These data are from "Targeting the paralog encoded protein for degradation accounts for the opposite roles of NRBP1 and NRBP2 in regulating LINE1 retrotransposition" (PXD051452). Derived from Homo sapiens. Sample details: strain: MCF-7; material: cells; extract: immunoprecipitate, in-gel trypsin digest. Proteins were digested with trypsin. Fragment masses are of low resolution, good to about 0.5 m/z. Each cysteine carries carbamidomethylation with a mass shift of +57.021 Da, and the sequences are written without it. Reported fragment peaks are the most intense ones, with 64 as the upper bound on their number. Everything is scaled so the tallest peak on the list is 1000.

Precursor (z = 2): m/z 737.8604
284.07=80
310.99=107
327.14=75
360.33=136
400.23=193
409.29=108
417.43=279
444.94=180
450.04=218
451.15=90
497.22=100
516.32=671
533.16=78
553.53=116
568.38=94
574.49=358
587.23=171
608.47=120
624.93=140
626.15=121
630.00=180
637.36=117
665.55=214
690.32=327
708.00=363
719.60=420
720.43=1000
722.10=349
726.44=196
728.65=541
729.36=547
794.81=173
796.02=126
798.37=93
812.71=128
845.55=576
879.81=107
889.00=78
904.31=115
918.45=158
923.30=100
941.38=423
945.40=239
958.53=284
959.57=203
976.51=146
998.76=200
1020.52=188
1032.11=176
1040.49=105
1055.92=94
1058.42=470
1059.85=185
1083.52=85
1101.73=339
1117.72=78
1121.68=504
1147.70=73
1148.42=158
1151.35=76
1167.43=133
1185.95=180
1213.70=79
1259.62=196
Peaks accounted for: 417.43 (y3 +QNR); 516.32 (y4 +V); 587.23 (y5 +A); 845.55 (y7 +EE); 958.53 (y8 +L); 1101.73 (y9 +E[Methyl]); 1058.42 (b10); 400.23 (y3-NH3); 1040.49 (b10-H2O); 728.65 (precursor-H2O 2+)
Top candidate: STGQE[Methyl]LEEAVQNR (0.90)
Elemental formula: C59H99N19O25
Calculated monoisotopic mass: 1473.7059 Da
Error: +0.2 ppm
Share of listed intensity explained: 26%
Backbone bonds with an ion: 6 of 12
Source protein: Annexin A9 (ANXA9, O76027)
Residues: 240-252
Species: Homo sapiens
Observed mass: 1473.706 Da
Residues the ladder does not order: S1-Q4, Q11-R13